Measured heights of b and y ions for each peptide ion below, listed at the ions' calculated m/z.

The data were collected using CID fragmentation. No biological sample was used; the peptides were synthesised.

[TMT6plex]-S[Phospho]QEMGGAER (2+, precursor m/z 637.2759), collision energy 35
245.124 1 y5++
304.162 8 y2
375.199 5 y3
397.169 27 b1
432.220 13 y4
439.195 3 y8++
489.242 36 y5
525.227 5 b2
620.282 100 y6
654.270 30 b3
749.325 17 y7
785.310 26 b4
842.332 12 b5
877.383 49 y8
899.353 9 b6
970.390 11 b7
1099.433 23 b8

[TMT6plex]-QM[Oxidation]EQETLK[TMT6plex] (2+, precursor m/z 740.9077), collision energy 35
358.229 45 b1
376.276 81 y1
489.360 30 y2
505.264 14 b2
590.407 72 y3
634.307 39 b3
719.450 100 y4
762.365 11 b4
847.509 51 y5
891.408 31 b5
976.551 19 y6
992.456 13 b6
1105.540 36 b7
1123.587 25 y7

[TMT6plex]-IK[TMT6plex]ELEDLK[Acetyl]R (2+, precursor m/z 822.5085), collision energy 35
343.254 5 b1
345.224 2 y2
458.309 78 y3
471.823 1 b4++
472.756 2 y7++
536.344 5 b5++
573.336 26 y4
593.858 34 b6++
650.400 9 b7++
651.385 12 y8++
700.512 15 b2
702.378 5 y5
735.453 41 b8++
815.462 9 y6
829.555 11 b3
942.639 8 b4
944.505 9 y7
1071.681 25 b5
1186.708 100 b6
1299.792 8 b7
1301.763 12 y8
1469.898 18 b8

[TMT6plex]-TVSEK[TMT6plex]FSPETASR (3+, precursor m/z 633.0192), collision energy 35
262.151 1 y2
330.669 1 y6++
331.218 10 b1
430.286 9 b2
434.236 44 y4
502.313 26 b5++
517.318 6 b3
563.278 2 y5
575.847 36 b6++
619.363 59 b7++
626.348 16 y9++
646.361 13 b4
660.331 24 y6
667.890 3 b8++
690.870 4 y10++
732.411 100 b9++
734.386 18 y11++
747.363 15 y7
782.935 22 b10++
783.920 43 y12++
818.453 22 b11++
861.969 58 b12++
894.432 9 y8
1237.719 2 b7

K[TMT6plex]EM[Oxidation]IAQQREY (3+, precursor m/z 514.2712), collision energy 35
182.081 10 y1
298.145 2 y4++
311.124 5 y2
317.675 13 b3++
362.175 8 y5++
374.217 34 b4++
397.693 15 y6++
409.736 82 b5++
454.235 66 y7++
467.225 19 y3
473.765 34 b6++
487.308 35 b2
527.753 3 y8++
537.794 23 b7++
592.274 2 y9++
595.283 24 y4
615.845 29 b8++
634.343 18 b3
680.366 100 b9++
723.342 55 y5
747.427 8 b4
794.379 29 y6
818.464 3 b5
907.463 6 y7

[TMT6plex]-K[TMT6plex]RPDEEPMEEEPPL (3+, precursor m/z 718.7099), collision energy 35
229.155 5 y2
326.207 25 y3
478.308 4 b4++
607.351 5 b6++
785.919 8 b9++
850.440 17 b10++
914.961 100 b11++
955.609 2 b4
963.488 10 b12++

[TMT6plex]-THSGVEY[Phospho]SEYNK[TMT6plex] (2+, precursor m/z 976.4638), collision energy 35
331.218 28 b1
376.276 59 y1
468.277 52 b2
490.319 46 y2
542.239 2 b7++
555.309 45 b3
556.747 16 y6++
585.755 4 b8++
612.330 44 b4
621.268 2 y7++
650.276 4 b9++
653.382 100 y3
699.313 3 y9++
711.399 71 b5
731.808 7 b10++
742.829 2 y10++
782.425 30 y4
788.830 12 b11++
811.358 59 y11++
840.441 96 b6
869.457 63 y5
1083.471 25 b7
1112.486 66 y6
1170.503 7 b8
1241.529 22 y7
1299.546 52 b9
1340.597 23 y8
1397.619 65 y9
1462.609 23 b10
1484.651 65 y10
1576.652 29 b11
1621.710 32 y11

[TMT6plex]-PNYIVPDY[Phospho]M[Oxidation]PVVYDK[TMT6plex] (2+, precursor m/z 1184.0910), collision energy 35
376.276 19 y1
441.266 6 b2
491.303 4 y2
604.329 23 b3
654.366 15 y3
670.314 1 y8++
717.413 63 b4
753.434 14 y4
776.354 1 y10++
816.482 100 b5
825.888 2 y11++
852.503 2 y5
913.534 3 b6
949.556 15 y6
963.962 1 y13++
1020.983 1 y14++
1028.561 26 b7
1096.591 3 y7
1271.591 4 b8
1339.621 13 y8
1418.626 6 b9
1454.648 7 y9
1551.700 49 y10
1614.748 6 b11
1650.769 22 y11
1713.816 6 b12
1763.853 4 y12
1876.879 2 b13
1926.916 2 y13
1991.906 10 b14